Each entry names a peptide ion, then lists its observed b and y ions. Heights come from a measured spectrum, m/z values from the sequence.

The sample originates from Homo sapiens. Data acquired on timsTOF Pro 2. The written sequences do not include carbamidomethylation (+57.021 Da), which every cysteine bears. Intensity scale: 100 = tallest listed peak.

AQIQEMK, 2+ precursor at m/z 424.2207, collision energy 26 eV
200.103 39 b2+
278.153 54 y2+
313.187 40 b3+
407.196 28 y3+
535.254 71 y4+
570.288 43 b5+
648.339 100 y5+
776.397 40 y6+

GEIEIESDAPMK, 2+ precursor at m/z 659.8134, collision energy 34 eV
278.153 20 y2+
375.206 100 y3+
429.198 38 b4+
446.243 21 y4+
561.270 50 y5+
648.302 18 y6+
777.345 41 y7+
890.429 52 y8+

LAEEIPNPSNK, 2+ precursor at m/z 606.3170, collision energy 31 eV
314.171 36 b3+
348.188 46 y3+
443.214 34 b4+
445.241 64 y4+
556.298 33 b5+
559.283 33 y5+
656.336 100 y6+
769.420 16 y7+
864.446 25 b8+
898.463 21 y8+
1027.505 24 y9+
1098.543 15 y10+

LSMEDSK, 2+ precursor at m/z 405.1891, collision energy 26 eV
234.145 71 y2+
349.172 100 y3+
461.206 29 b4+
478.214 65 y4+
609.255 52 y5+
696.287 65 y6+